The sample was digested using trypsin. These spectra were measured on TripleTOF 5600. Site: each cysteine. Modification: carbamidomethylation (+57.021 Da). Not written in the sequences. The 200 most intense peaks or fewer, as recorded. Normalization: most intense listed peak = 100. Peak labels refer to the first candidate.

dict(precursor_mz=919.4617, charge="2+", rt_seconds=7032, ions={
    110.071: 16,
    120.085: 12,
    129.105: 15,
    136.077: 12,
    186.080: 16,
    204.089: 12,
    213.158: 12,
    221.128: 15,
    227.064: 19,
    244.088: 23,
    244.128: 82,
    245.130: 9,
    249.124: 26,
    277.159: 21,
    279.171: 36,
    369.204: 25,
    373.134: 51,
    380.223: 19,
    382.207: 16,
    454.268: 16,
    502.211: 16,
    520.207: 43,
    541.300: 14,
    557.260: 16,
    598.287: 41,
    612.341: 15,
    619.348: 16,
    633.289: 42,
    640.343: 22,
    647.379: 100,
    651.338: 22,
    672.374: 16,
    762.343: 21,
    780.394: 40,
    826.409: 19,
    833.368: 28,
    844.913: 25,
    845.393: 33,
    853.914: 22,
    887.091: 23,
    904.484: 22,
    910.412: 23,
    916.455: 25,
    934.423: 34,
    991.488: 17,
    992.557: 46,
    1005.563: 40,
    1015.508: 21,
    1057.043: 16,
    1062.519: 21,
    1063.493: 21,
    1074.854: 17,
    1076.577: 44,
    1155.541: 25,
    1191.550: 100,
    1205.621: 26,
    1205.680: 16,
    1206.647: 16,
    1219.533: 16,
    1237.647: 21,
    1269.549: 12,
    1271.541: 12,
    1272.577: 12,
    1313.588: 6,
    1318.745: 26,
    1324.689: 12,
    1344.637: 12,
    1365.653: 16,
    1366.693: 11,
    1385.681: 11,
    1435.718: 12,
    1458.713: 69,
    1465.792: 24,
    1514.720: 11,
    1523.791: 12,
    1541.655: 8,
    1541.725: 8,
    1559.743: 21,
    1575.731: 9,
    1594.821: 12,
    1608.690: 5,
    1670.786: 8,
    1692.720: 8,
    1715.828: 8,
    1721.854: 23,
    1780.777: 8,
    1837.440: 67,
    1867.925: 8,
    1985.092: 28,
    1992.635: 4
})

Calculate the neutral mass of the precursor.
From (m/z − 1.00728) × 2 we get 1836.909 Da.

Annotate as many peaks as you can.
y2 +FL at 279.171 | y3 +T at 380.223 | y6 +PGI at 647.379 | y9 +TKE at 1005.563 | y11 +EA at 1205.621 | y12 +I at 1318.745 | y13 +F at 1465.792 | y14 +E at 1594.821 | b3 +DQE at 373.134 | b4 +F at 520.207 | b5 +I at 633.289 | b6 +E at 762.343 | b7 +A at 833.368 | b8 +T at 934.423 | b9 +K at 1062.519 | b10 +E at 1191.550 | b13 +PGI at 1458.713 | b14 +T at 1559.743 | b14++ at 780.394 | b15++ +F at 853.914 | b2-NH3 at 227.064 | b14-H2O at 1541.725 | b15-H2O++ at 844.913 | b15-NH3++ at 845.393 | internal TF-CO at 221.128 | internal TF at 249.124

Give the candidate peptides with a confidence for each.
1. DQEFIEATKEPGITFL	99%

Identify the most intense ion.
That's y6 at m/z 647.379, in other words the last 6 residues (PGITFL), charge 1+.

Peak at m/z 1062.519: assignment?
At m/z 1062.519: b9, corresponding to the first 9 residues (DQEFIEATK), charge 1+.